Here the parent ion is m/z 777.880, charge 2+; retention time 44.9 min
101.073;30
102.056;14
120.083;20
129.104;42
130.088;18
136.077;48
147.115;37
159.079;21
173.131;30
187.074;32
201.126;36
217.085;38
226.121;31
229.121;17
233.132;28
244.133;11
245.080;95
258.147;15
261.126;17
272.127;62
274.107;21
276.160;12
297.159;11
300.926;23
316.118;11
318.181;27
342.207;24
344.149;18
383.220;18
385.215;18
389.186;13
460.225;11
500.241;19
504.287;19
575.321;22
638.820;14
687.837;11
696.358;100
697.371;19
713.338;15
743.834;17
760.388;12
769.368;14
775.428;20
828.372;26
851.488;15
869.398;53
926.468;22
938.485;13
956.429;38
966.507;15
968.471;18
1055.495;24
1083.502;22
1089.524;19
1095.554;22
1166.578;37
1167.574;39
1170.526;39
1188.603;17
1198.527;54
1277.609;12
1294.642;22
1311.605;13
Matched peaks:
y1 +K	147.115
y3 +GN	318.181
y5 +SV	504.287
y6 +A	575.321
y9 +DYI	966.507
y10 +E	1095.554
y11 +A	1166.578
y12 +Q	1294.642
y13^2 +P	696.358
b2 +YP	261.126
b3 +Q	389.186
b4 +A	460.225
y1-H2O	129.104
y1-NH3	130.088
y2-NH3	244.133
y12-NH3	1277.609
y12-H2O^2	638.820
y13-NH3^2	687.837
a2	233.132
precursor-NH3^2	769.368
internal ASV	258.147
internal PQA	297.159
internal AED	316.118
Imm-Q	101.073
Imm-E	102.056
Imm-Y	136.077
y11+i	1167.574
Shortlist:
* YPQAEDYIASVGNK, fairly high, 90%
Elemental formula: C69H103N17O24
Intensity explained: 40%
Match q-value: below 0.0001
Neutral mass: 1553.745 Da
Further peaks fit a co-eluting peptide: DEIDDVSDDYIEK, 2+, precursor 778.35. Ions: b2 245.080, y2 276.160, y7 869.398, y8 968.471, y9 1083.502, y10 1198.527, y11 1311.605

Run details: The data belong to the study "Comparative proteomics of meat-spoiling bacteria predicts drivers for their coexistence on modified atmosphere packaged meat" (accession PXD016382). Sample conditions: material: bacterial cells; medium: meat simulation medium; time: exponential growth phase. Proteolytic enzyme: trypsin. MS2 spectra: HCD, acquired on Q Exactive HF-X.